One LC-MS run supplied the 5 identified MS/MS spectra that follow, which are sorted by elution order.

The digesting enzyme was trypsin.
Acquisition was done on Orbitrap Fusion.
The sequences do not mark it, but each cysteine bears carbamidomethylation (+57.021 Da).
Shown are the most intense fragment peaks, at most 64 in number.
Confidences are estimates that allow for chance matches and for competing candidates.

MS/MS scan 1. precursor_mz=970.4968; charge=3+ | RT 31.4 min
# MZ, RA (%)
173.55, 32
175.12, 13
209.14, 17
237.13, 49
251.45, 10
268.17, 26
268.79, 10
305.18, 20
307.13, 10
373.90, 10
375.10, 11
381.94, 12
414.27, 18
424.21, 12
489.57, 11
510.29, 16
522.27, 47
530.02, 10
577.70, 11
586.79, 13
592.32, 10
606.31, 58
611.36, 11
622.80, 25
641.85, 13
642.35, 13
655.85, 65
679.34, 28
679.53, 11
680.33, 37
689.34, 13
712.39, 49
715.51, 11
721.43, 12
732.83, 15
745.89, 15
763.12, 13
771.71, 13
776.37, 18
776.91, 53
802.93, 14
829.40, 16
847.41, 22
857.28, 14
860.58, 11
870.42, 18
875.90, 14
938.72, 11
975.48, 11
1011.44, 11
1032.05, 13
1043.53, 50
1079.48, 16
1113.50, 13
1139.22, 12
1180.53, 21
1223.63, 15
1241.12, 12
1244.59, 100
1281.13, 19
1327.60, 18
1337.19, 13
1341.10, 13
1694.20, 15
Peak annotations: y3 +ASK = 305.18, y6 +PYD = 680.33, y11 = 1244.59, y11++ = 622.80, y12++ +I = 679.34, y19++ = 1032.05, y25++ = 1337.19, b2 +HV = 237.13, b6 = 689.34, b7 +S = 776.37, b8 +A = 847.41, b8++ = 424.21, b10 +PV = 1043.53, b10++ = 522.27, b12++ +PA = 606.31, b13++ +V = 655.85, b14++ +L = 712.39, b15++ +E = 776.91, b8-H2O = 829.40, a2 = 209.14, internal APV = 268.17, internal PAVLE = 510.29
Top hit: HVIDSHSAPVPAVLEIPSKDHPYDASK [high]
Mass error: -1.2 ppm; Neutral mass: 2908.469 Da

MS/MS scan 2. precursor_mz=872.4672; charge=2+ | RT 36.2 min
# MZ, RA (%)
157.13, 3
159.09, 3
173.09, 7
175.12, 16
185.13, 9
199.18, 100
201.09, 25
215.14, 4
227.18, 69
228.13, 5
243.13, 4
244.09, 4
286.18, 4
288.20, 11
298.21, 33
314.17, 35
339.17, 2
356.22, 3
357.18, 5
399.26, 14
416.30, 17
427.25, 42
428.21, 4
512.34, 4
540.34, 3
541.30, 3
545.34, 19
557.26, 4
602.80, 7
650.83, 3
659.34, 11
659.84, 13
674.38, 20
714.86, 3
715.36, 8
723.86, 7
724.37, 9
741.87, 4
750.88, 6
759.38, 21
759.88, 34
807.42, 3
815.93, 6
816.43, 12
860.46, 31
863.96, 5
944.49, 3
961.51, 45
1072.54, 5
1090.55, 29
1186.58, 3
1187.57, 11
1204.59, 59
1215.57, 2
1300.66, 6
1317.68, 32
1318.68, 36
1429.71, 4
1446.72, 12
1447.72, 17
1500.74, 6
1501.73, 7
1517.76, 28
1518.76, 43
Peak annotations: y1 +R = 175.12, y2 +L = 288.20, y3 +K = 416.30, y4 +E = 545.34, y5 +E = 674.38, y6 +W = 860.46, y7 +T = 961.51, y8 +E = 1090.55, y9 +N = 1204.59, y9++ = 602.80, y10 +L = 1317.68, y10++ = 659.34, y11 +E = 1446.72, y11++ = 723.86, y12 +A = 1517.76, y12++ = 759.38, y13++ +I = 815.93, b2 +II = 227.18, b3 +A = 298.21, b4 +E = 427.25, b5 +L = 540.34, y7-NH3 = 944.49, y8-H2O = 1072.54, y9-H2O = 1186.58, y9-NH3 = 1187.57, y10-NH3 = 1300.66, y10-NH3++ = 650.83, y11-NH3 = 1429.71, y11-H2O++ = 714.86, y12-NH3 = 1500.74, y13-NH3++ = 807.42, a2 = 199.18, a4 = 399.26, a5 = 512.34, parent-NH3++ = 863.96, internal IA-CO = 157.13, internal AE-CO = 173.09, internal IA = 185.13, internal AE = 201.09, internal EL-CO = 215.14, internal LN = 228.13, internal EL = 243.13, internal NE = 244.09, internal IAE = 314.17, internal ELN-H2O = 339.17, internal ELN = 357.18, internal AELN = 428.21, immonium W = 159.09, y10++ isotope = 659.84, y11++ isotope = 724.37, y12++ isotope = 759.88, y10 isotope = 1318.68, y11 isotope = 1447.72, y12-NH3 isotope = 1501.73, y12 isotope = 1518.76
Top hit: IIAELNETWEEKLR [very high]
Mass error: -0.3 ppm; Neutral mass: 1742.920 Da

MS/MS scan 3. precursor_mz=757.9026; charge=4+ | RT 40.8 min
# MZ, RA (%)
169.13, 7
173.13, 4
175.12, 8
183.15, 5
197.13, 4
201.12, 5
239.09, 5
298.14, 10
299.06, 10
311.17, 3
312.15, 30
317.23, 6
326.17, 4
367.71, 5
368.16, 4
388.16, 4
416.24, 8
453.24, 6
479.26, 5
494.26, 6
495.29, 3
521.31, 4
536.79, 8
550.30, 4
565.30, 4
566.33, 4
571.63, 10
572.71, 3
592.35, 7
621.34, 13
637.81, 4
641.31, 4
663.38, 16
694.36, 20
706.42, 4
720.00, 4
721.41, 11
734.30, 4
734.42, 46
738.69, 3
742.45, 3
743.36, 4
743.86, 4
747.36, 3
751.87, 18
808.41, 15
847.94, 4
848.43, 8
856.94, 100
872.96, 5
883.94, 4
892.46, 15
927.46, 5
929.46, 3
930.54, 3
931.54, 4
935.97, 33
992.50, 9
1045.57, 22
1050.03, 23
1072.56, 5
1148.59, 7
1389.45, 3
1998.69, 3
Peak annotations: y1 +R = 175.12, y6 = 721.41, y9 +VHD = 1072.56, y9++ = 536.79, y11++ +SD = 637.81, y12++ +L = 694.36, y13++ +D = 751.87, y14++ +L = 808.41, y15++ +P = 856.94, y15+++ = 571.63, y16++ +A = 892.46, y17++ +S = 935.97, y19++ +DL = 1050.03, b6 = 521.31, b7 +A = 592.35, b8 +A = 663.38, b9 +A = 734.42, b11 +PV = 930.54, b12 +D = 1045.57, y13-NH3++ = 743.36, y15-H2O++ = 847.94, y15-NH3++ = 848.43, y16-NH3++ = 883.94, y17-NH3++ = 927.46, a2 = 183.15, a9 = 706.42, internal PV-CO = 169.13, internal LS-CO = 173.13, internal PV = 197.13, internal LS = 201.12, internal APAA = 311.17, internal PVD = 312.15, internal PLD = 326.17, internal PAAAAA = 453.24, internal PAPAAA = 479.26, internal PLDLSD = 641.31, y13-NH3++ isotope = 743.86
Top hit: LPAPAAAAAPVDLSAPLDLSDVHDFSVGRR [very high]
Mass error: +1.2 ppm; Neutral mass: 3027.581 Da

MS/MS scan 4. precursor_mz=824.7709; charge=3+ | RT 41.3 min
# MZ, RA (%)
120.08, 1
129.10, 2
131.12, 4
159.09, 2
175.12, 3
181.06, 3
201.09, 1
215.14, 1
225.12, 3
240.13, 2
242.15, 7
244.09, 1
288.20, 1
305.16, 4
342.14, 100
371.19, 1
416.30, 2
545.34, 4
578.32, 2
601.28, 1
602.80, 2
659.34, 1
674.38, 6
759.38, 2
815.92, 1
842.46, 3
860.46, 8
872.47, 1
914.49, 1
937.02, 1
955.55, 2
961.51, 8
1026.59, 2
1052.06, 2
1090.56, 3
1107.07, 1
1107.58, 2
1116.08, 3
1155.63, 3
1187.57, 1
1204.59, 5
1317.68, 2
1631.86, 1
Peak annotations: y1 +R = 175.12, y2 +L = 288.20, y3 +K = 416.30, y4 +E = 545.34, y5 +E = 674.38, y6 +W = 860.46, y7 +T = 961.51, y8 +E = 1090.56, y9 +N = 1204.59, y9++ = 602.80, y10 +L = 1317.68, y10++ = 659.34, y12++ +AE = 759.38, y13++ +I = 815.92, y14++ +I = 872.47, y18++ = 1116.08, b2 +LQ = 242.15, b3 +E = 371.19, b5 +TE = 601.28, b7 +KI = 842.46, b8 +I = 955.55, b9 +A = 1026.59, b10 +E = 1155.63, b10++ = 578.32, y9-NH3 = 1187.57, y18-H2O++ = 1107.07, y18-NH3++ = 1107.58, b2-NH3 = 225.12, immonium W = 159.09
Top hit: LQETEKIIAELNETWEEKLR [very high]
Mass error: +0.0 ppm; Neutral mass: 2471.291 Da

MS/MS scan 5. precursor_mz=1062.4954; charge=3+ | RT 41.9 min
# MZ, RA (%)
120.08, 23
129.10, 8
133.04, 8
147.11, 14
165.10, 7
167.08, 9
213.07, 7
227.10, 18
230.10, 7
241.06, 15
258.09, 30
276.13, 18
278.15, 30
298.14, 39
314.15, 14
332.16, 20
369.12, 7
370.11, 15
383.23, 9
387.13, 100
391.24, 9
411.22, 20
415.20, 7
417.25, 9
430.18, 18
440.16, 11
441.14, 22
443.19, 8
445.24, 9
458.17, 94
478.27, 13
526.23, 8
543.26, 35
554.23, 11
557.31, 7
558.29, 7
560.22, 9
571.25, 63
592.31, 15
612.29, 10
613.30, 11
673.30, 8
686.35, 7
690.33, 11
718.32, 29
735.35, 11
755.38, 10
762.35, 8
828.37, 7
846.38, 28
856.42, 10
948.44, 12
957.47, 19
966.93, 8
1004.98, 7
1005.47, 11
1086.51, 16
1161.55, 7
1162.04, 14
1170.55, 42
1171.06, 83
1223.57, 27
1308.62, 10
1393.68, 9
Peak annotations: y1 +K = 147.11, y2 +M = 278.15, y3 +I = 391.24, y4 +S = 478.27, y5 +N = 592.31, y6 +Y = 755.38, y7 +T = 856.42, y8 +T = 957.47, y9 +E = 1086.51, y10 +H = 1223.57, y10++ = 612.29, y12 +GI = 1393.68, y17++ = 948.44, y18++ +L = 1004.98, y21++ +PSF = 1170.55, b2 +CP = 258.09, b3 +E = 387.13, b4 +A = 458.17, b5 +L = 571.25, b6 +F = 718.32, b7 +Q = 846.38, y1-H2O = 129.10, y21-H2O++ = 1161.55, y21-NH3++ = 1162.04, b3-H2O = 369.12, b4-H2O = 440.16, b7-H2O = 828.37, a1 = 133.04, a2 = 230.10, a4 = 430.18, a5 = 543.26, a6 = 690.33, internal PE = 227.10, internal FQ = 276.13, internal PEA = 298.14, internal PSF-H2O = 314.15, internal PSF = 332.16, internal PEAL = 411.22, internal PSFL = 445.24, internal PEALF = 558.29, internal PEALFQ = 686.35, immonium F = 120.08, y18++ isotope = 1005.47, y21++ isotope = 1171.06
Top hit: CPEALFQPSFLGMEANGIHETTYNSIMK [very high]
Mass error: -0.8 ppm; Neutral mass: 3184.464 Da